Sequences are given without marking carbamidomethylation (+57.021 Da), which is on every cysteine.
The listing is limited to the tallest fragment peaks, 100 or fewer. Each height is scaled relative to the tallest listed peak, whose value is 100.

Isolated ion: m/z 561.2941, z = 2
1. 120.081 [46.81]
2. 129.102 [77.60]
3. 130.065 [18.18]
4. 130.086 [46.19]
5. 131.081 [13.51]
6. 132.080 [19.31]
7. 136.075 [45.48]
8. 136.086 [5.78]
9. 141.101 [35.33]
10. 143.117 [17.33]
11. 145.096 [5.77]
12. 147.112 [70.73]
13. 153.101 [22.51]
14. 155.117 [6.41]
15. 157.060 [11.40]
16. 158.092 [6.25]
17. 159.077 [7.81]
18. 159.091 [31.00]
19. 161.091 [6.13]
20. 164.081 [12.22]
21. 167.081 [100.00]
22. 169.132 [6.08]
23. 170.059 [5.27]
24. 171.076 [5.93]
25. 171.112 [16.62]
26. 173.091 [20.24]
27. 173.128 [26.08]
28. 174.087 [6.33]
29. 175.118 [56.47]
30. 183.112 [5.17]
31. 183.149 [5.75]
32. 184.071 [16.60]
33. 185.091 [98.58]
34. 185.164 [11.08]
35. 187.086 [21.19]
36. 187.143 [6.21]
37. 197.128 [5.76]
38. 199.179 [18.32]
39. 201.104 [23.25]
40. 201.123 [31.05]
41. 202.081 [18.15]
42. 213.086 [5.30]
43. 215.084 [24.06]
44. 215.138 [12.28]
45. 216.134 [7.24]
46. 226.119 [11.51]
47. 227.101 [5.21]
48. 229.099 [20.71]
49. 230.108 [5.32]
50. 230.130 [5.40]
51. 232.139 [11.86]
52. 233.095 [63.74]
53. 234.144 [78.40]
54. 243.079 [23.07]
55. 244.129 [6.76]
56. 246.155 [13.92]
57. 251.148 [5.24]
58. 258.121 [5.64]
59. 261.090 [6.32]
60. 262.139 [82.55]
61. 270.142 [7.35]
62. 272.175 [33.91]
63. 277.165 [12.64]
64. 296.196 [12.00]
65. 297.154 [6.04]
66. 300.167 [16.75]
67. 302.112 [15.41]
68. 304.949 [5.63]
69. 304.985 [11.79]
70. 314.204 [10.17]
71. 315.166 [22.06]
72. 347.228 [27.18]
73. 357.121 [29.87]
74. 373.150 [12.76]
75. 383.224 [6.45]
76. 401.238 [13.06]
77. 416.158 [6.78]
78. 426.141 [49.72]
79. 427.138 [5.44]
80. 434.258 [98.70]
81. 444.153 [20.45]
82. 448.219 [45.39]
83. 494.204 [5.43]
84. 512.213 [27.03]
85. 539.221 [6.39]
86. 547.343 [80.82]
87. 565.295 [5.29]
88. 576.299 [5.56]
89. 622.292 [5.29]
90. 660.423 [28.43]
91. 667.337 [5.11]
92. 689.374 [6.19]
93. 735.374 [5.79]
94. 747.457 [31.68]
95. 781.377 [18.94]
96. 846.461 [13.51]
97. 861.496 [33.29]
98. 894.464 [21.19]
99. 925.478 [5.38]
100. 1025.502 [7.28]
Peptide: EMNSIISLSK, 99%
Mods: none
Theoretical neutral mass: 1120.5798 Da
Error: -5.5 ppm
Matched intensity: 36%
Bond coverage: 8 of 9
From protein: LEK1 (Cenpf, Q155P7)
Location: 963-972
Protein's organism: Mus musculus
Peak annotations: [(434.258, "y_4"), (547.343, "y_5"), (234.144, "y_2"), (129.102, "y_1-H2O"), (147.112, "y_1"), (233.095, "a_2"), (130.086, "y_1-NH3"), (861.496, "y_8"), (747.457, "y_7"), (357.121, "b_3-H2O"), (660.423, "y_6"), (347.228, "y_3"), (243.079, "b_2-H2O"), (315.166, "internal-NSI"), (444.153, "b_4-H2O"), (401.238, "internal-SIIS"), (296.196, "internal-SII-H2O"), (314.204, "internal-SII"), (216.134, "y_2-H2O"), (261.090, "b_2"), (297.154, "internal-NSI-H2O")]

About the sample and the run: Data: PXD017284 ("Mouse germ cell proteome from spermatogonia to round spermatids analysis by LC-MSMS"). The analysed material came from Mus musculus. Experimental condition: material: male germ cells; fraction: fraction 3. Proteins were cut into peptides with trypsin. Peptides were fragmented with HCD and the spectra were recorded on Q Exactive HF.